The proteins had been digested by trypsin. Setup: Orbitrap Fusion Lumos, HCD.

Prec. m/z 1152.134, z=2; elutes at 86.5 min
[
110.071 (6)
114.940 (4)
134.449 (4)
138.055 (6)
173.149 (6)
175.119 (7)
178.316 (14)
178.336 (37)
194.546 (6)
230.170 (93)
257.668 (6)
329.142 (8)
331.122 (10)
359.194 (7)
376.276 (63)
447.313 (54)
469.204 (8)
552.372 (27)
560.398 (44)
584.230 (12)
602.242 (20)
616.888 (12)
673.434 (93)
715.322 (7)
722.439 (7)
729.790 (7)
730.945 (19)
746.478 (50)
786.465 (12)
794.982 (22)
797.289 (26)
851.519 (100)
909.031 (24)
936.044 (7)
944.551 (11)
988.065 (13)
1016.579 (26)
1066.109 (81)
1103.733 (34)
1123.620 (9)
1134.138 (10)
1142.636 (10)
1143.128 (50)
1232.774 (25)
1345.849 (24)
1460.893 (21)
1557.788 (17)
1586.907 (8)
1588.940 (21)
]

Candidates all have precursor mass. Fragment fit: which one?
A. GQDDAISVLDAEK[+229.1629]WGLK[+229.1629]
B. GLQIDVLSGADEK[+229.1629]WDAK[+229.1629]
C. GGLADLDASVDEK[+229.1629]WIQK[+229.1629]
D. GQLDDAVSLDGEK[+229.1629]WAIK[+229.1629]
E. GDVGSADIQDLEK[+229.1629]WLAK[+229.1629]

Option E. The matched b and y ions number 3 for A, 3 for B, 2 for C, 7 for D and 22 for E.

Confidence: secure, 99%
Fragment matches: y10(2+) = 851.52; whole tag = 230.17; y15(2+) = 1066.11; y1 = 376.28; y2 = 447.31; p-H2O(2+) = 1143.13; y4 = 746.48; y3 = 560.40; y5 = 1103.73; y14(2+) = 1016.58; y6 = 1232.77; y11(2+) = 909.03; y7 = 1345.85; y9(2+) = 794.98; y8 = 1460.89; y9 = 1588.94; b7 = 602.24; y8(2+) = 730.95; b13 = 1557.79; y13(2+) = 988.07; b7-H2O = 584.23; y9-NH3(2+) = 786.47; y12(2+) = 944.55; int GSAD = 331.12; y16(2+) = 1123.62; b4 = 329.14; b6-H2O = 469.20; y12-NH3(2+) = 936.04; b8 = 715.32; y8-NH3(2+) = 722.44